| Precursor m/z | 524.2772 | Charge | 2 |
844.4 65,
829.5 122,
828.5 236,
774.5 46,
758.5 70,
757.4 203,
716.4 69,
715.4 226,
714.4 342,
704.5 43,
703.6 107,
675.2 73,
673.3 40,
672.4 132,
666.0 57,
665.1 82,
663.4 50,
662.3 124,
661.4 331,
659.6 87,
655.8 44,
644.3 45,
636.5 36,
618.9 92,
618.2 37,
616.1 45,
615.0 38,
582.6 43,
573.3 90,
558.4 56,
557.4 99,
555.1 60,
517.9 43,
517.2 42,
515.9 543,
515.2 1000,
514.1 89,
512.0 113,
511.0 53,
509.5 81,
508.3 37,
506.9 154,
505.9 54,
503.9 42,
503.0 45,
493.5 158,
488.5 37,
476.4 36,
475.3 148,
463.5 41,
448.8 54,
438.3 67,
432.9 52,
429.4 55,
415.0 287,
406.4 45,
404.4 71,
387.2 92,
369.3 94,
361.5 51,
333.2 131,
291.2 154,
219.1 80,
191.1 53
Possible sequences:
* GDTLWAISGK (firm)
Modifications: none; Formula: C47H74N12O15; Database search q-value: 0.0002; Source protein: LysM domain-containing protein (KP509_13G075900, A0A8T2TGZ0); Location: 157-166; Species: Ceratopteris richardii; Neutral mass: 1046.540 Da; Order not shown by the fragments: G1-T3, G9-K10
Ions assigned: y_3 291.2, y_4 404.4, y_5 475.3, y_6 661.4, y_7 774.5, b_4 387.2, b_5 573.3, b_7 757.4, b_8 844.4, b_4-H2O 369.3, precursor-H2O²⁺ 515.2, y_5 13C 476.4, y_6 13C 662.3, b_7 13C 758.5

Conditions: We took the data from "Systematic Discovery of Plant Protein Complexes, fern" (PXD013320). Species sampled: Ceratopteris richardii. Sample conditions: run type: fraction series; material: frond extract; extract: native extract, size exclusion chromatography. The protein sample was treated with trypsin for digestion. Spectra from Orbitrap Fusion. Fragment m/z values are accurate only to about 0.5.